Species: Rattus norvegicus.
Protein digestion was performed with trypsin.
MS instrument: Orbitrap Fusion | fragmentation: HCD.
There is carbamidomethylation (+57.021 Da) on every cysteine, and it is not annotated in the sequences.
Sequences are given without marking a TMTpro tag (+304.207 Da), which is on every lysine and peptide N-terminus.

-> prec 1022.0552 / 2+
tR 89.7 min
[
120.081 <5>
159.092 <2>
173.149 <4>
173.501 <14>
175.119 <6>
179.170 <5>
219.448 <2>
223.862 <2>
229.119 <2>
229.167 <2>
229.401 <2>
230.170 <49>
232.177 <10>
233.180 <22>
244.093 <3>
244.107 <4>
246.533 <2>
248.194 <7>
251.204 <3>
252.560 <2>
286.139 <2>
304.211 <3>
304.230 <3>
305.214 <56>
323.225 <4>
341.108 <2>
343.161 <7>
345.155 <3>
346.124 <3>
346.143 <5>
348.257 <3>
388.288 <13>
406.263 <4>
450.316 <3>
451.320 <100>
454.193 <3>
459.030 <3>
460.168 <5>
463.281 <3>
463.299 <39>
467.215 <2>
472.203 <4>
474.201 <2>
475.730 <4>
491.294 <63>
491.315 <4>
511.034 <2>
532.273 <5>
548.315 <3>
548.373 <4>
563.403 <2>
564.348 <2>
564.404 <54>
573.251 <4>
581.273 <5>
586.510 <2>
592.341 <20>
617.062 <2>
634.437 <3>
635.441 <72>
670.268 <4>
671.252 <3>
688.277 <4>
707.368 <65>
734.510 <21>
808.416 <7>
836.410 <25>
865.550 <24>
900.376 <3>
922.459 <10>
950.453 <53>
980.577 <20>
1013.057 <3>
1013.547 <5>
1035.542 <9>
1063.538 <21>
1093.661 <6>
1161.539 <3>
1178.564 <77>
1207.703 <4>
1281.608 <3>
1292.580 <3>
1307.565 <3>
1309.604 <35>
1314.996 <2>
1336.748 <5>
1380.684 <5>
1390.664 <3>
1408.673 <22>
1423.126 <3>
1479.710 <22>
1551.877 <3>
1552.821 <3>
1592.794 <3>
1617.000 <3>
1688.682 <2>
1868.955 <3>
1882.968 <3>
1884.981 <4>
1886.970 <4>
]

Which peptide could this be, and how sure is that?
WTDENIDMVALK (almost certain)

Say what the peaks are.
159.092: imm W
229.119: internal ID
244.093: internal EN
305.214: cleaved tag
343.161: internal NID
346.124: internal TDE
346.143: internal DMV
451.320: y1
460.168: internal TDEN
463.299: a1
472.203: internal DENI
474.201: internal NIDM
491.294: b1
564.348: a2
564.404: y2
592.341: b2
635.441: y3
707.368: b3
734.510: y4
808.416: a4
836.410: b4
865.550: y5
922.459: a5
950.453: b5
980.577: y6
1013.057: parent-18(2+)
1013.547: parent-17(2+)
1035.542: a6
1063.538: b6
1093.661: y7
1161.539: b7-17
1178.564: b7
1207.703: y8
1281.608: a8
1292.580: b8-17
1309.604: b8
1336.748: y9
1380.684: a9
1390.664: b9-18
1408.673: b9
1479.710: b10
1552.821: y11
1592.794: b11

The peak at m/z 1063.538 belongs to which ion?
The identity of the m/z 1063.538 peak is b6: the first 6 residues (WTDENI), charge 1+.

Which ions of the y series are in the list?
y1, y2, y3, y4, y5, y6, y7, y8, y9 and y11.

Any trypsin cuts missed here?
None were missed.

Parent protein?
Cytoplasmic dynein 1 heavy chain 1 (Dync1h1, P38650), residues 2843 to 2854.